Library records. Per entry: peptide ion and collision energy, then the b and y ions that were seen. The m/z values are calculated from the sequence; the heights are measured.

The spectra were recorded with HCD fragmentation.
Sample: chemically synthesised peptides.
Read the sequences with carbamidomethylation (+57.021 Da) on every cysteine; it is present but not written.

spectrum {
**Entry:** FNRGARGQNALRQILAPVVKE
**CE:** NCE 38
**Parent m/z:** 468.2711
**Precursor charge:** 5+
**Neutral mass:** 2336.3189
Peak m/z	Abundance	assignment
148.060	17.0	y1
262.119	1.0	b2
276.155	57.0	y2
286.176	30.0	y5 2+
351.693	3.0	b6 2+
375.224	25.0	y3
380.204	5.0	b7 2+
418.220	2.0	b3
444.233	7.0	b8 2+
447.913	78.0	b12 3+
474.292	12.0	y4
490.599	100.0	b13 3+
501.255	27.0	b9 2+
528.294	52.0	b14 3+
536.773	9.0	b10 2+
565.989	31.0	b15 3+
571.345	18.0	y5
589.668	22.0	b16 3+
593.315	12.0	b11 2+
622.019	6.0	b17 3+
642.382	4.0	y6
671.366	13.0	b12 2+
735.395	3.0	b13 2+
791.937	3.0	b14 2+
848.479	3.0	b15 2+
}

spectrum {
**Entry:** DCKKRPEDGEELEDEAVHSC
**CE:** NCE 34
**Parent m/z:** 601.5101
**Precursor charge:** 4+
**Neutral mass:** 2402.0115
Peak m/z	Abundance	assignment
179.048	49.0	y1
266.081	11.0	y2
276.065	12.0	b2
287.126	3.0	y5 2+
403.139	48.0	y3
405.852	1.0	b10 3+
448.866	2.0	b11 3+
457.729	3.0	b7 2+
502.208	23.0	y4
515.243	8.0	b8 2+
543.753	6.0	b9 2+
573.245	26.0	y5
608.275	42.0	b10 2+
672.796	100.0	b11 2+
688.356	4.0	b5
702.288	9.0	y6
713.320	4.0	b18 3+
729.338	42.0	b12 2+
793.859	11.0	b13 2+
817.315	16.0	y7
851.373	11.0	b14 2+
915.894	4.0	b15 2+
946.357	4.0	y8
1029.478	2.0	b8
1215.542	1.0	b10
}

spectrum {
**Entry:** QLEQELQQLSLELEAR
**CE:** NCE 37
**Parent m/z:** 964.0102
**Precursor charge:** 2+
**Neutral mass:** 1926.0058
Peak m/z	Abundance	assignment
175.119	52.0	y1
242.150	55.0	b2
246.156	100.0	y2
371.193	71.0	b3
375.199	25.0	y3
488.283	53.0	y4
499.251	13.0	b4
617.325	29.0	y5
628.294	10.0	b5
730.409	23.0	y6
741.378	5.0	b6
817.441	72.0	y7
869.436	2.0	b7
930.525	51.0	y8
1058.584	48.0	y9
1186.643	52.0	y10
1197.611	2.0	b10
1299.727	41.0	y11
1428.769	25.0	y12
1556.828	12.0	y13
1685.870	11.0	y14
}

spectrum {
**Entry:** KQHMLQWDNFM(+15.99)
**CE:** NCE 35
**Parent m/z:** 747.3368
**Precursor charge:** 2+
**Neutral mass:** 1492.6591
Peak m/z	Abundance	assignment
166.053	100.0	y1
257.161	8.0	b2
313.122	54.0	y2
383.705	4.0	b6 2+
394.220	16.0	b3
427.165	4.0	y3
476.745	5.0	b7 2+
525.260	17.0	b4
534.258	13.0	b8 2+
591.280	7.0	b9 2+
638.344	19.0	b5
664.814	2.0	b10 2+
766.403	21.0	b6
952.482	7.0	b7
1067.509	8.0	b8
1181.552	8.0	b9
1328.620	2.0	b10
}